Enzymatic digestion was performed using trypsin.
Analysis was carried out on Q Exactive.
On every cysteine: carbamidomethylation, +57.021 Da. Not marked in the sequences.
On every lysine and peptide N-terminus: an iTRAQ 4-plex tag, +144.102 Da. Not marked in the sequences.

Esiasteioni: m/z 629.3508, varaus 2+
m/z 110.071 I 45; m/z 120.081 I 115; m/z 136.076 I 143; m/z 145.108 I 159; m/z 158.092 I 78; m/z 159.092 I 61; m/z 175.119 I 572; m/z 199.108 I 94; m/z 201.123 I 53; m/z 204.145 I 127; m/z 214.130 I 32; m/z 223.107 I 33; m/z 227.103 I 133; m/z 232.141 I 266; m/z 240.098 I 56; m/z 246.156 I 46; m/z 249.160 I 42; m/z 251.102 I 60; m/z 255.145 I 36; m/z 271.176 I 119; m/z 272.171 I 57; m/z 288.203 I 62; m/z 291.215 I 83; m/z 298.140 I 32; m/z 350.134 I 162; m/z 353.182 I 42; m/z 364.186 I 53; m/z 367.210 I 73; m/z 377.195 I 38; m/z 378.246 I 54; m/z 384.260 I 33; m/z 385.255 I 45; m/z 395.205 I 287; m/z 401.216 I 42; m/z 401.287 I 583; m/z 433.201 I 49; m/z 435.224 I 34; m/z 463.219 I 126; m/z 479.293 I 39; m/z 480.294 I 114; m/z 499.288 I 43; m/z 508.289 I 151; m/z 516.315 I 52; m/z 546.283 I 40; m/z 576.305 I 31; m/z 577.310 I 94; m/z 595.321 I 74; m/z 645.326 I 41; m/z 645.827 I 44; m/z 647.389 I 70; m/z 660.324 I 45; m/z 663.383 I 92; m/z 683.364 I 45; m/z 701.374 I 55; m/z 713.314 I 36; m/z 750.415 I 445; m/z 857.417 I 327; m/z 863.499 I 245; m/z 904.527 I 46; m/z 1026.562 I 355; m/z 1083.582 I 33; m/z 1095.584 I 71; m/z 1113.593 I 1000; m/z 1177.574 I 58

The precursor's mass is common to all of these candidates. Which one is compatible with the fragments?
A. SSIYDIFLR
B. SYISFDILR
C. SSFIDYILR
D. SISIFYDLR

Final answer: B, SYISFDILR. Matched b and y ions by option: 7 for A, 14 for B, 7 for C and 5 for D.

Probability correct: 0.99
Annotated peaks: F immonium 120.081 | Y immonium 136.076 | whole tag 145.108 | y1-NH3 158.092 | y1 175.119 | internal IS 201.123 | a1 204.145 | b1 232.141 | y2-NH3 271.176 | y2 288.203 | internal SFD 350.134 | internal YIS 364.186 | a2 367.210 | b2-H2O 377.195 | y3-NH3 384.260 | b2 395.205 | y3 401.287 | internal ISFD 463.219 | a3 480.294 | y4-NH3 499.288 | b3 508.289 | y4 516.315 | b4-H2O 577.310 | b4 595.321 | y5 663.383 | y6 750.415 | b6 857.417 | y7 863.499 | y8 1026.562 | b8 1083.582